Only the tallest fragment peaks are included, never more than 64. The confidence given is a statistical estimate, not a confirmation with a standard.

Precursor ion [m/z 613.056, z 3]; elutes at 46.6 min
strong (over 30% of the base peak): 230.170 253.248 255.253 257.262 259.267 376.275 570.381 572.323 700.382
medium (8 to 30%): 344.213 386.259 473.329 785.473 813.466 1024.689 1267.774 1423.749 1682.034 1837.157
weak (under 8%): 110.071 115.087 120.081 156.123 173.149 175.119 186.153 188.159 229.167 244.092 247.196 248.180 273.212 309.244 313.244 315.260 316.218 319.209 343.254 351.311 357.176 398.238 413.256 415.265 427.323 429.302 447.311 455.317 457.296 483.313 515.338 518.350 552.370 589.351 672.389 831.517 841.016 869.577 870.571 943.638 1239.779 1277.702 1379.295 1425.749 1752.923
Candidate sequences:
#1 (tmt)-NIDQIPK(tmt)PPK(tmt) (confidence 99%)
Formula: C76[13C]12H148N17[15N]3O21
Bond coverage: 8 of 9
Protein's organism: Pisum sativum
Measured neutral mass: 1836.146 Da
Residues the ladder does not order: P6-K7
Peak identities: 376.275 y1 +K(tmt) | 473.329 y2 +P | 570.381 y3 +P | 1024.689 y5 +PK(tmt) | 344.213 b1 +(tmt)-N | 457.296 b2 +I | 572.323 b3 +D | 700.382 b4 +Q | 813.466 b5 +I | 1267.774 b7 +PK(tmt) | 455.317 y2-H2O | 552.370 y3-H2O | 316.218 a1 | 429.302 a2 | 672.389 a4 | 785.473 a5 | 1239.779 a7 | 1837.157 parent | 357.176 internal-IDQ | 230.170 cleaved tag

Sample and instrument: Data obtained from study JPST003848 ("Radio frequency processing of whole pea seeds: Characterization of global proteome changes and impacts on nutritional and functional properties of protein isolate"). The sample comes from Lathyrus oleraceus subsp. oleraceus. Sample conditions: material: seed protein isolate. Peptides were generated by digestion with trypsin. The peptides were measured on Q Exactive.